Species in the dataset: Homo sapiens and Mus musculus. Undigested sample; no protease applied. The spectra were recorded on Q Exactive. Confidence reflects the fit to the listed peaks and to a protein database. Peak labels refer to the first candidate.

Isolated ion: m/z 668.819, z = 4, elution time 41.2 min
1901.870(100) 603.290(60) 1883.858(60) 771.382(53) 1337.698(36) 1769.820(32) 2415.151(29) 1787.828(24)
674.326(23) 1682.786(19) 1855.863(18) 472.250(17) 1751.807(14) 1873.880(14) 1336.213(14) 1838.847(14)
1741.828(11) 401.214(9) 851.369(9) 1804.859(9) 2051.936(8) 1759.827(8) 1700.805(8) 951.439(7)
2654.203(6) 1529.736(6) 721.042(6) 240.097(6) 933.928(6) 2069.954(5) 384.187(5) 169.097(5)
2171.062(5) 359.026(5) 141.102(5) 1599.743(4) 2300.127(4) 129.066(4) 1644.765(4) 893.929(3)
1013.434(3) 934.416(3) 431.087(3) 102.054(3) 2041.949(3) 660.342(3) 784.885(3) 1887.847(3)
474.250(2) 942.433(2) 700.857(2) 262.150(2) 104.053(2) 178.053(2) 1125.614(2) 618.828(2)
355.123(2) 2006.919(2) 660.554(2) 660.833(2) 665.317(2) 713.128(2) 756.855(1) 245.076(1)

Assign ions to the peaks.
y3 +PRE	401.214
y4 +A	472.250
y5 +M	603.290
y6 +A	674.326
y7 +P	771.382
y19	2171.062
y20 +E	2300.127
y21 +D	2415.151
b14	1700.805
b15 +S	1787.828
b16 +N	1901.870
b16++	951.439
b18 +PA	2069.954
y3-NH3	384.187
b2-H2O	240.097
b3-H2O	355.123
b8-H2O	1013.434
b13-H2O++	784.885
b14-H2O	1682.786
b15-H2O	1769.820
b16-H2O	1883.858
b16-H2O++	942.433
b18-H2O	2051.936
a1	102.054
a15	1759.827
a16	1873.880
a18	2041.949
int. PA-CO	141.102
int. PA	169.097
int. DE	245.076
Imm-M	104.053

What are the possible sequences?
EQDEMRLELQRSANSNPAMAPRE [99%]

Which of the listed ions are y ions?
y3, y4, y5, y6, y7, y19, y20 and y21.

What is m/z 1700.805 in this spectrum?
The peak at m/z 1700.805 is b14: the first 14 residues (EQDEMRLELQRSAN), charge 1+.

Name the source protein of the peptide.
Somatostatin (SST, P61278, Homo sapiens), residues 78 to 100; it is shared, with other genes numbering 1.